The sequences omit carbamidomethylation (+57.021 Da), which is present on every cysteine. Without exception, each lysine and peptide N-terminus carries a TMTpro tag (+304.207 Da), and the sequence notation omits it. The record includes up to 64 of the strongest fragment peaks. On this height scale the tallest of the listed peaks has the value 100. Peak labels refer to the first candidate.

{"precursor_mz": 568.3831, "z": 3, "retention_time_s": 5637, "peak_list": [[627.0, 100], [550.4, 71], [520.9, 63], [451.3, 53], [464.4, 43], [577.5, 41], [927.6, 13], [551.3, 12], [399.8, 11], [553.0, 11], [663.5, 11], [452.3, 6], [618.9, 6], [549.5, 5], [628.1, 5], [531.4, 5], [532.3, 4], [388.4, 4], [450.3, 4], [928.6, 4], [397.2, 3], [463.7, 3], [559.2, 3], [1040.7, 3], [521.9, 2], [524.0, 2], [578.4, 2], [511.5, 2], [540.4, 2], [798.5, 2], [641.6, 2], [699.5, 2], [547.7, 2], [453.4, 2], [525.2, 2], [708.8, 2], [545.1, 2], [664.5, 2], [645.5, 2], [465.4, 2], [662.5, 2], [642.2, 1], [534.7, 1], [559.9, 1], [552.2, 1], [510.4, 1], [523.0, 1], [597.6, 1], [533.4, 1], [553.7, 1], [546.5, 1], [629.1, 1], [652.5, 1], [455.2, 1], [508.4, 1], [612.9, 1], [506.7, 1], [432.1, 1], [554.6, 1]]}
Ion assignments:
- b5++, 399.8
- y1+, 451.3
- y1+ iso1, 452.3
- b6++, 464.4
- b7++, 520.9
- b2+, 531.4
- y2+, 550.4
- y2+ iso1, 551.3
- b8++, 577.5
- b9++, 627.0
- y3+, 663.5
- y3+ iso1, 664.5
- b5+, 798.5
- b6+, 927.6
- b6+ iso1, 928.6
- b7+, 1040.7
Proposed peptides:
1) LIPAVELIVK, 99%
PTMs: only the fixed ones | Precursor mass error: +1.2 ppm | Matched intensity: 82% | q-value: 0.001 | Protein: ATP-dependent RNA helicase DDX18 (DDX18, Q9NVP1) | Protein's organism: Homo sapiens | Neutral mass: 1702.127 Da | Termini: one end was not made by the enzyme | Residues whose order the peaks leave open: L1-I2, P3-V5

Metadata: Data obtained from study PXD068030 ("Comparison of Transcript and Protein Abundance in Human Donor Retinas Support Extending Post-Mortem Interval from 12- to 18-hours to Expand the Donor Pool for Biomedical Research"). Species sampled: Homo sapiens. Experimental condition: material: retina (macular punch inferior to fovea); mixed in multiplex: post-mortem interval 12 h and 18 h, 7 donors; fraction: high pH fraction 34% acetonitrile. Enzyme: trypsin. Spectra from Orbitrap Eclipse, fragmentation method CID. Fragments were measured at unit resolution, so match them within 0.5 m/z.